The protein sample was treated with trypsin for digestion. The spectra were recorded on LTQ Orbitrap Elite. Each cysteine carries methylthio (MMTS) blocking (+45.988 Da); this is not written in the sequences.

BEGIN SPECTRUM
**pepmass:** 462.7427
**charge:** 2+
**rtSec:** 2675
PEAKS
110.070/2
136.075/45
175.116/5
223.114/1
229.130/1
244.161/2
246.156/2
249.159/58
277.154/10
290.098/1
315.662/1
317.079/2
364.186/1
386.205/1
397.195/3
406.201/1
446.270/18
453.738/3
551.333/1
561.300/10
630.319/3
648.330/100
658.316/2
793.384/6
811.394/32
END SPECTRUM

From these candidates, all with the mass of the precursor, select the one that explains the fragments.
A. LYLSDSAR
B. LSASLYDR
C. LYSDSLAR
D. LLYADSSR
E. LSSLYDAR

The answer is C.

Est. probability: 0.99
Peak labels: 648.330: y6, 249.159: a2, 136.075: Y immonium, 811.394: y7, 446.270: y4, 277.154: b2, 561.300: y5, 793.384: y7-H2O, 175.116: y1, 397.195: y7-H2O++, 630.319: y6-H2O, 453.738: prec-H2O++, 246.156: y2, 406.201: y7++, 229.130: y2-NH3, 315.662: y6-H2O++, 290.098: internal SDS, 364.186: b3